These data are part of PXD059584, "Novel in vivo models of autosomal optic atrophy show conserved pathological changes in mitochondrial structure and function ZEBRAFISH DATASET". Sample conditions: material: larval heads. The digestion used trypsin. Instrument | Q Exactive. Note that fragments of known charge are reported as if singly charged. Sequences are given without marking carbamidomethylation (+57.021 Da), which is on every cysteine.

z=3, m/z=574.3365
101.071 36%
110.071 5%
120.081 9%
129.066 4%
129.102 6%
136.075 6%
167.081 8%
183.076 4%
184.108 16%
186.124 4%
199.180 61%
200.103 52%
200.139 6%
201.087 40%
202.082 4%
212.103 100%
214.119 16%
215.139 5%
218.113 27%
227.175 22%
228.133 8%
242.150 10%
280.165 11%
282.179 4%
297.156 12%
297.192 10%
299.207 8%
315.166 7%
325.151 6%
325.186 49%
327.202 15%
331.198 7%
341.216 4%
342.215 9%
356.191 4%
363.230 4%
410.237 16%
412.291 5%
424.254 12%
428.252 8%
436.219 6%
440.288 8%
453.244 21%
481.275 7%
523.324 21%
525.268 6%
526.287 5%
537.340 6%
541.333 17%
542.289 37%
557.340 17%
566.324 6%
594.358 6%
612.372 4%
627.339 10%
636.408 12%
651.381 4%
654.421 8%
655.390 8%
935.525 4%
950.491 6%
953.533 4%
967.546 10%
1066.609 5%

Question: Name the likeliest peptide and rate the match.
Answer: LLGGVTIAQGGVLPNIQA
Reliability: 99%

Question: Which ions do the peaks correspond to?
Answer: 199.180 a2; 200.103 y2-H2O; 325.186 internal LPN; 201.087 y2-NH3; 542.289 y5; 101.071 imm Q; 218.113 y2; 227.175 b2; 453.244 internal PNIQ; 523.324 b6-H2O; 541.333 b6; 214.119 internal GGV; 327.202 internal LGGV; 636.408 b7-H2O; 424.254 internal VLPN; 967.546 b11; 655.390 y6; 654.421 b7; 228.133 internal LGG; 440.288 b5; 315.166 internal GGVT; 331.198 y3; 525.268 y5-NH3; 412.291 a5; 1066.609 b12; 341.216 b4; 356.191 internal NIQ